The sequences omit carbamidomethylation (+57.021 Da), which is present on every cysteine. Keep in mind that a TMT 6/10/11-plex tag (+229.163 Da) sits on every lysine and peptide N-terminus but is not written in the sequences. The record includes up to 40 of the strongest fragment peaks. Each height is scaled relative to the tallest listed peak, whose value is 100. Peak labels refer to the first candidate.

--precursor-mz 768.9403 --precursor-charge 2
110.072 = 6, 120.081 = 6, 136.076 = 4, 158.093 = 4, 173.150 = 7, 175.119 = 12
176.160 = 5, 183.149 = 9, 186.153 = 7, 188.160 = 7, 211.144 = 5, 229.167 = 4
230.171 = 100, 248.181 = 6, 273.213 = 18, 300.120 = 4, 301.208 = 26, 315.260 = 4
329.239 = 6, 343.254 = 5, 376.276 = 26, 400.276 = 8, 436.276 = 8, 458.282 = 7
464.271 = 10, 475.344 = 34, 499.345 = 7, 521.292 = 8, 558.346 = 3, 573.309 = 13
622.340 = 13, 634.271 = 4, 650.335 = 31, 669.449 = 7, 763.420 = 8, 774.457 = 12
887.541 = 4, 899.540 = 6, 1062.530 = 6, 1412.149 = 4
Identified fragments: 376.276 y1+, 475.344 y2+, 774.457 y5+, 887.541 y6+, 301.208 b1+, 464.271 b2+, 521.292 b3+, 650.335 b4+, 763.420 b5+, 1062.530 b8+, 273.213 a1+, 436.276 a2+, 622.340 a4+, 183.149 internal LP-CO, 211.144 internal LP, 300.120 internal PSD, 136.076 Imm-Y, 230.171 intact tag
Suggested sequence: AYGELPSDVK
Posterior probability: 99%
Formula: C64[13C]8H115N13[15N]2O21
Error: +3.9 ppm
Intensity explained: 70%
Cleavages seen: 7 of 9
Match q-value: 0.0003
Stretches of unproven order: P6-D8

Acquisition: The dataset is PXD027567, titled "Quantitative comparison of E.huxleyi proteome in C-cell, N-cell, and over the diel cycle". Sample species: Emiliania huxleyi. Digestion: trypsin. Note that the data were acquired on Q Exactive HF with HCD fragmentation.